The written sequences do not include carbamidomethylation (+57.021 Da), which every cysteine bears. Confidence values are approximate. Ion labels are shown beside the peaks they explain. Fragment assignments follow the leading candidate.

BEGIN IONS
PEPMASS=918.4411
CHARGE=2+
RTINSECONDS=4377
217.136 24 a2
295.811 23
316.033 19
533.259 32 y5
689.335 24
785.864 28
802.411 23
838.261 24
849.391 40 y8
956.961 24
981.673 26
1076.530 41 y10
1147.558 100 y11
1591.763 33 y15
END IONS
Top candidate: LMDDTIAQVQTSGEAEK
Assignment confidence: probable
Chemical formula: C75H126N20O31S | Precursor mass error: +3.2 ppm | Explained intensity: 59% | From protein: Glutamate/aspartate import solute-binding protein (gltI, P37902)

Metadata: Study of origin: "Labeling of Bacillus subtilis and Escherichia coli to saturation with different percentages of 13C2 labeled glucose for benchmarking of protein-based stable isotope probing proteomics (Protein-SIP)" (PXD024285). Species in the dataset: Escherichia coli and Bacillus subtilis subsp. subtilis 6051-HGW. Conditions of this sample: strain: K12; material: cells; medium: M9 minimal medium with glucose; treatment: glucose-2-13C labeling; dose: 0% 13C2 glucose (natural abundance). Cleaved with trypsin. Tandem mass spectra were obtained on Q Exactive Plus by means of HCD fragmentation.